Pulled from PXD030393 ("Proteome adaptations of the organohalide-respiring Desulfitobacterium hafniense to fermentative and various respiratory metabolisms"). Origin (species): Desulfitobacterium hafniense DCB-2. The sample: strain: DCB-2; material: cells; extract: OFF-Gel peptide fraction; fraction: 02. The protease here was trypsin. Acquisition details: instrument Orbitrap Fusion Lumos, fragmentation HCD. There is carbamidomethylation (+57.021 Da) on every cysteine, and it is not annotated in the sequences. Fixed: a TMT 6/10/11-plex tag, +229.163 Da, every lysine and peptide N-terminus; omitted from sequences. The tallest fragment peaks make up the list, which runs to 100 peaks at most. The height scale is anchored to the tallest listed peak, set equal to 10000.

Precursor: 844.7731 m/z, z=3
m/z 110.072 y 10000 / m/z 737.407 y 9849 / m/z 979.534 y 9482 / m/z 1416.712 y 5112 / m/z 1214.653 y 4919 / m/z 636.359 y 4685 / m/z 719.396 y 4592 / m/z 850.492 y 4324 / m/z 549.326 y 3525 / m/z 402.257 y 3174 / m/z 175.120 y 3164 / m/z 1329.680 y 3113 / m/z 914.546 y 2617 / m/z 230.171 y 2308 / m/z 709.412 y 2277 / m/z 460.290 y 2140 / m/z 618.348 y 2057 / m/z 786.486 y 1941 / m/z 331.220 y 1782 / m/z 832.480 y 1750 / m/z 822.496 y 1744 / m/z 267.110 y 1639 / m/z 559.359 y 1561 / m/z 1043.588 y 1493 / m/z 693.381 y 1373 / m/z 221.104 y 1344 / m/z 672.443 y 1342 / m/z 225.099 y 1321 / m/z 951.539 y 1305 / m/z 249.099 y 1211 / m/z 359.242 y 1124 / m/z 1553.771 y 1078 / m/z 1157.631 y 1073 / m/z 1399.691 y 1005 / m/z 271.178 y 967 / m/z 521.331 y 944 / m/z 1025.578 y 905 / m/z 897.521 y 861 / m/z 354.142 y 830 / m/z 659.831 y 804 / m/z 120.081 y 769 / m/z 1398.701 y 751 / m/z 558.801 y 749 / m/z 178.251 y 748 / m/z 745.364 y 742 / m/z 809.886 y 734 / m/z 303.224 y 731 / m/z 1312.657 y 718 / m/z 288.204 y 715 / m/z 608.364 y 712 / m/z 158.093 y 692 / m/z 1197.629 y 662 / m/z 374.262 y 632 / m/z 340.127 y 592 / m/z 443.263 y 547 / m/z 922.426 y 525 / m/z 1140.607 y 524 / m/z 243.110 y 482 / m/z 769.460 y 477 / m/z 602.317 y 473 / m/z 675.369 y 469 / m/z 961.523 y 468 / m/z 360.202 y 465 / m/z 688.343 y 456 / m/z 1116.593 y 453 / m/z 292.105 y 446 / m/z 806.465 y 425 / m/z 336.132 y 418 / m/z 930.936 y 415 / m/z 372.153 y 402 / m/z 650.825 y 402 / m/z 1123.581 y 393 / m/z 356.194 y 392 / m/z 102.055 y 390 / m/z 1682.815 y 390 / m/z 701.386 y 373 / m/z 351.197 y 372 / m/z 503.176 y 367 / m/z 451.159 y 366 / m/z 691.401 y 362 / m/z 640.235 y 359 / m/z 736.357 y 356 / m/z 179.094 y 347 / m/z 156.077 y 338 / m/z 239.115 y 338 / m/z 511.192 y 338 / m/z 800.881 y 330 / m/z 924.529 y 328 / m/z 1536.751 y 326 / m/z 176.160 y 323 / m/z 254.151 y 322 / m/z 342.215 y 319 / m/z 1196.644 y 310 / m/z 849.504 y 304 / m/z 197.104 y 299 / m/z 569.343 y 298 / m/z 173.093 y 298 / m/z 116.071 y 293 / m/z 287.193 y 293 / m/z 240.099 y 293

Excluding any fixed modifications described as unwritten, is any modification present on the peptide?
Negative.

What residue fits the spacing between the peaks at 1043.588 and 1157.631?
They sit 114.043 apart, and that matches asparagine (N) (residue mass 114.043).

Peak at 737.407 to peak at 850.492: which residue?
The two peaks differ by 113.085; this matches leucine or isoleucine (L/I), residue mass 113.084.

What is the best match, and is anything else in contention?
1. TAFSTIEHSDGNEQNLVTALR [99%]

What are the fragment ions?
102.055 [immonium E], 110.072 [immonium H], 120.081 [immonium F], 158.093 [y1-NH3], 173.093 [TA internal], 175.120 [y1], 197.104 [HS-CO internal], 225.099 [HS internal], 230.171 [cleaved tag], 239.115 [EH-CO internal], 243.110 [QN internal], 249.099 [EH-H2O internal], 267.110 [EH internal], 271.178 [y2-NH3], 288.204 [y2], 303.224 [a1], 331.220 [b1], 336.132 [EHS-H2O internal], 340.127 [HSD internal], 342.215 [y3-NH3], 354.142 [EHS internal], 356.194 [QNL internal], 359.242 [y3], 372.153 [NEQ internal], 374.262 [a2], 402.257 [b2], 443.263 [y4-NH3], 460.290 [y4], 521.331 [a3], 549.326 [b3], 558.801 [b8(2+)], 559.359 [y5], 602.317 [b9(2+)], 608.364 [a4], 618.348 [b4-H2O], 636.359 [b4], 650.825 [b10-H2O(2+)], 659.831 [b10(2+)], 672.443 [y6], 688.343 [b11(2+)], 709.412 [a5], 719.396 [b5-H2O], 736.357 [b12-H2O(2+)], 737.407 [b5], 745.364 [b12(2+)], 769.460 [y7-NH3], 786.486 [y7], 800.881 [b13-H2O(2+)], 809.886 [b13(2+)], 822.496 [a6], 832.480 [b6-H2O], 850.492 [b6], 897.521 [y8-NH3], 914.546 [y8], 922.426 [b15-NH3(2+)], 930.936 [b15(2+)], 951.539 [a7], 961.523 [b7-H2O], 979.534 [b7], 1025.578 [y9-H2O], 1043.588 [y9], 1116.593 [b8], 1140.607 [y10-NH3], 1157.631 [y10], 1196.644 [y11-H2O], 1197.629 [y11-NH3], 1214.653 [y11], 1312.657 [y12-NH3], 1329.680 [y12], 1398.701 [y13-H2O], 1399.691 [y13-NH3], 1416.712 [y13], 1536.751 [y14-NH3], 1553.771 [y14], 1682.815 [y15]

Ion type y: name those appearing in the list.
y1, y2, y3, y4, y5, y6, y7, y8, y9, y10, y11, y12, y13, y14 and y15.

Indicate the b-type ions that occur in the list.
b1, b2, b3, b4, b5, b6, b7, b8, b9, b10, b11, b12, b13 and b15.

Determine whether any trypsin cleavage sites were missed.
No.

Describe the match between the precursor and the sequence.
Theory gives m/z 844.7679; the error is then +6.2 ppm.